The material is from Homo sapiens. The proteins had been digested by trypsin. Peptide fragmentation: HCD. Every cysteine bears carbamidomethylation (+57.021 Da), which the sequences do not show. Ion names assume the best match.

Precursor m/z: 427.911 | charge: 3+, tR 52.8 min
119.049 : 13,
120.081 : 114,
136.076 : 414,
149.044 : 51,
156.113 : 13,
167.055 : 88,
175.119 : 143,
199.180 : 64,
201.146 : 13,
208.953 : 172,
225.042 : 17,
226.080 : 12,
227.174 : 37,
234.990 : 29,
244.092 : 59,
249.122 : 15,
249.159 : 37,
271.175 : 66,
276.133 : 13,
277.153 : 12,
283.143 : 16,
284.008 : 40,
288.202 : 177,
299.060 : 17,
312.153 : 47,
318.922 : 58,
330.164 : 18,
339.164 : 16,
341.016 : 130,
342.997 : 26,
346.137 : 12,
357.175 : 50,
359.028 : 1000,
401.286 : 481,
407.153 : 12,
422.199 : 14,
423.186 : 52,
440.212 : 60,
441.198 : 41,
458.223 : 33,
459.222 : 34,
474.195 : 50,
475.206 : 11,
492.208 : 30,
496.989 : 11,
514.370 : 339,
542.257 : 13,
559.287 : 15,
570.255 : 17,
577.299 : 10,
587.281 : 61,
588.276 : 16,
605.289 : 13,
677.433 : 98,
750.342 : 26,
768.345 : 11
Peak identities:
imm F 120.081
imm Y 136.076
y1 175.119
int(LI-CO) 199.180
y3^2 201.146
b2-H2O 226.080
int(LI) 227.174
b2 244.092
int(TF) 249.122
int(YL-CO) 249.159
y2-NH3 271.175
int(YL) 277.153
y2 288.202
int(DIT-H2O) 312.153
int(DIT) 330.164
b3-H2O 339.164
b3 357.175
y3 401.286
b4-H2O 440.212
b4-NH3 441.198
b4 458.223
y4 514.370
a5 577.299
b5-H2O 587.281
b5 605.289
y5 677.433
b6-H2O 750.342
Proposed peptide: QDITFYLIIR
Estimated confidence: 99%
Modifications: none
Elemental formula: C61H96N14O16
Theoretical neutral mass: 1280.7129 Da
Bonds covered: 8 of 9
Taxon: Homo sapiens